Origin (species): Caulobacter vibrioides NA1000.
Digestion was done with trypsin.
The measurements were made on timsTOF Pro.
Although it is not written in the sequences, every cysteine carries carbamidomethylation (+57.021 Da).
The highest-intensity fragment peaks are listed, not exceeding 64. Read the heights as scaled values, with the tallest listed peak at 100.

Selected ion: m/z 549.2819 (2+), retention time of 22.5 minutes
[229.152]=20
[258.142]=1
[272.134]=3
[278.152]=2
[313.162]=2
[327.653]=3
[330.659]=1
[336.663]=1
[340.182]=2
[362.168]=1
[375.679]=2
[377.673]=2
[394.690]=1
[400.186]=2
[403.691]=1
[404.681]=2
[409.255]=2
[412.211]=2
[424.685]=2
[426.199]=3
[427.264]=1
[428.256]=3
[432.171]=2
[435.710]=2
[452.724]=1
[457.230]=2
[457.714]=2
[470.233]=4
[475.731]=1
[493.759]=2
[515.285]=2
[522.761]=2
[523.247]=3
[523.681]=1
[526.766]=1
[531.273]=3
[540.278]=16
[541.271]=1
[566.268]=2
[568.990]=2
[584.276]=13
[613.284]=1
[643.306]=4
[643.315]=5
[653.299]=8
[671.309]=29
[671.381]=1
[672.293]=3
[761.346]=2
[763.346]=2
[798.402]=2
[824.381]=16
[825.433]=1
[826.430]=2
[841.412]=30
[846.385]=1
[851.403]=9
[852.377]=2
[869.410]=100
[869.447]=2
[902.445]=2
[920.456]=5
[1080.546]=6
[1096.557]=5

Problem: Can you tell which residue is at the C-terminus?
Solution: That is leucine or isoleucine (L/I).

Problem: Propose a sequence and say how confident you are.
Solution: RDPTNSPTPL [very strong, 98%]

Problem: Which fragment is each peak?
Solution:
- y(2), 229.152
- y(8), 826.430
- b(2), 272.134
- b(4), 470.233
- b(5), 584.276
- b(6), 671.309
- b(8), 869.410
- b(5)-H2O, 566.268
- b(6)-H2O, 653.299
- b(7)-H2O²⁺, 375.679
- b(8)-H2O, 851.403
- b(8)-NH3, 852.377
- b(8)-H2O²⁺, 426.199
- a(6), 643.315
- a(8), 841.412
- p-H2O²⁺, 540.278

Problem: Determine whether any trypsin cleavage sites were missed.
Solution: Cleavage did not occur after R1; the total is 1.

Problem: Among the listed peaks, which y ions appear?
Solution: y2 and y8.

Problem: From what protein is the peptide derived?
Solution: TonB-dependent outer membrane receptor ChvT (chvT, A0A0H3CCA6), residues 53 to 62.